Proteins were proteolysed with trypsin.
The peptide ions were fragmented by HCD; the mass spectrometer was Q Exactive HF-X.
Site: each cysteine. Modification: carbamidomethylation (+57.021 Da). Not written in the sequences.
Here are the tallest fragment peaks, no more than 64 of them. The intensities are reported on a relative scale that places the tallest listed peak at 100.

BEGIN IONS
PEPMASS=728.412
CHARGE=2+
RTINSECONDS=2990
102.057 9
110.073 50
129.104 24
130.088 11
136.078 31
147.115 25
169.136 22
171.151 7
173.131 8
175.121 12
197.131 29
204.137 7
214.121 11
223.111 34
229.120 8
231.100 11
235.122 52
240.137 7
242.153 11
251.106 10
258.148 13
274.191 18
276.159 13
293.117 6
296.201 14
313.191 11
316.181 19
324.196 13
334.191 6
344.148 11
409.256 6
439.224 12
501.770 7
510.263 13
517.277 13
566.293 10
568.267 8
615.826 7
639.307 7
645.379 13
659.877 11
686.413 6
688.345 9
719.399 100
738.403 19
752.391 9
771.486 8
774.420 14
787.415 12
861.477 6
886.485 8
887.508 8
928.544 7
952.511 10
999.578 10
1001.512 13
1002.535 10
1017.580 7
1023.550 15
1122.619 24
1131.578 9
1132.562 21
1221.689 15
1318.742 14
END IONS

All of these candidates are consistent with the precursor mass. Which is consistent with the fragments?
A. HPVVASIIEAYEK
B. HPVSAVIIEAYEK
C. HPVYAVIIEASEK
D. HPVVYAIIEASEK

Select A (HPVVASIIEAYEK). Matched b and y ions stand at 16 for A, 14 for B, 8 for C and 9 for D.

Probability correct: 90%
What each peak is: [(102.057, "imm. E"), (110.073, "imm. H"), (129.104, "y1-H2O"), (130.088, "y1-NH3"), (136.078, "imm. Y"), (147.115, "y1"), (169.136, "internal-PV-CO"), (197.131, "internal-PV"), (235.122, "b2"), (258.148, "y2-H2O"), (276.159, "y2"), (293.117, "internal-YE"), (296.201, "internal-PVV"), (316.181, "b3-H2O"), (334.191, "b3"), (409.256, "b8²⁺"), (439.224, "y3"), (510.263, "y4"), (639.307, "y5"), (659.877, "y12²⁺"), (686.413, "b7-H2O"), (719.399, "parent-H2O²⁺"), (752.391, "y6"), (928.544, "b9-H2O"), (952.511, "y8"), (999.578, "b10-H2O"), (1017.580, "b10"), (1023.550, "y9"), (1122.619, "y10"), (1221.689, "y11"), (1318.742, "y12")]